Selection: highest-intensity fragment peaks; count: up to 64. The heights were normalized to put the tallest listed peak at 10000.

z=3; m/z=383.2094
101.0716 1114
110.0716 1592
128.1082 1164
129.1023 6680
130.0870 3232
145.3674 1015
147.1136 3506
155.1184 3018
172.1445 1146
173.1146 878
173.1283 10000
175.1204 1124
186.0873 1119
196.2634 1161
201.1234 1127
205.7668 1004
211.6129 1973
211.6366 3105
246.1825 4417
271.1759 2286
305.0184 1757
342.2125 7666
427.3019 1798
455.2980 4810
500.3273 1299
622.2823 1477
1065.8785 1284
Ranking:
#1 KAAALANM[Oxidation]DVK 0.99
Modified residues: oxidation on M8; Theoretical neutral mass: 1146.6067 Da; Mass error: -0.3 ppm; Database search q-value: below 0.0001; Protein: Aspartate ammonia-lyase (ansB, P26899); Position in protein: 57-67; Protein's organism: Bacillus subtilis; Observed mass: 1146.606 Da
Fragment ions: {"342.2125": "b4", "129.1023": "y1-H2O", "455.2980": "b5", "246.1825": "y2", "147.1136": "y1", "130.0870": "y1-NH3", "271.1759": "b3", "427.3019": "a5", "622.2823": "y5", "172.1445": "a2", "186.0873": "internal AN"}

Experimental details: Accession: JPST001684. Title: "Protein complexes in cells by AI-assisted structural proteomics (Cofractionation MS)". The sample material stems from Bacillus subtilis subsp. subtilis str. 168. Sample conditions: strain: 168. Proteolysis: trypsin. The mass spectrometer used for acquisition was Q Exactive.